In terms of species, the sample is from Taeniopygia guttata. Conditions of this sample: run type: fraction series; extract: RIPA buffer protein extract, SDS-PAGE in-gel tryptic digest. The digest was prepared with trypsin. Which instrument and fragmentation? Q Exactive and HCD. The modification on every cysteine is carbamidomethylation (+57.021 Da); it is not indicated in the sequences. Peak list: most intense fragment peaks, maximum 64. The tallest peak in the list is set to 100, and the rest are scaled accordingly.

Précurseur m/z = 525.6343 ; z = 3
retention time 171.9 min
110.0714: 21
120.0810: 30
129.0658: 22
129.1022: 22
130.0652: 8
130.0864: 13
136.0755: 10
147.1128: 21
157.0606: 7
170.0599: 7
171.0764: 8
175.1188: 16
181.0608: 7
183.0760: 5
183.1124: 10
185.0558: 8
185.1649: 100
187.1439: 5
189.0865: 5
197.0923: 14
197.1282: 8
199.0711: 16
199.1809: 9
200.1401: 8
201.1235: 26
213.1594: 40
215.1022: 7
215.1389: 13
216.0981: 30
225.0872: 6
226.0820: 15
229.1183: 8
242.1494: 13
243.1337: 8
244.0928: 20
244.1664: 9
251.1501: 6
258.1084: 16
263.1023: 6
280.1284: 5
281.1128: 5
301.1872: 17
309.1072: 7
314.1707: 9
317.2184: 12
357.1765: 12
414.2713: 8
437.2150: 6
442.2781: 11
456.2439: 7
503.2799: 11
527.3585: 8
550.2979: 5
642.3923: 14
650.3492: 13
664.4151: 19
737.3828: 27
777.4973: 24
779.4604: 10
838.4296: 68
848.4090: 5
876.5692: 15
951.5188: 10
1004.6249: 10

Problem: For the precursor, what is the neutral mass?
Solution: Applying (m/z − 1.00728) × 3 yields 1573.881 Da.

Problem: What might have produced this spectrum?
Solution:
1. NEVDLQVLHLLGPK	very high, 99%

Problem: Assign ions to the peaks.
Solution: a2 at 216.0981, y7 at 777.4973, y1-H2O at 129.1022, imm. H at 110.0714, y1 at 147.1128, b2 at 244.0928, y6 at 664.4151, y3 at 301.1872, y8 at 876.5692, b2-H2O at 226.0820, y1-NH3 at 130.0864, internal DLQ at 357.1765, y9 at 1004.6249, y2 at 244.1664, y5 at 527.3585, y4 at 414.2713, internal VDLQ at 456.2439
Looks chimeric with: VLTSFGEAVK/2 at m/z 525.80, with b2 at 213.1594, y3 at 317.2184, y5 at 503.2799, y6 at 650.3492, y7 at 737.3828, y8 at 838.4296, y9 at 951.5188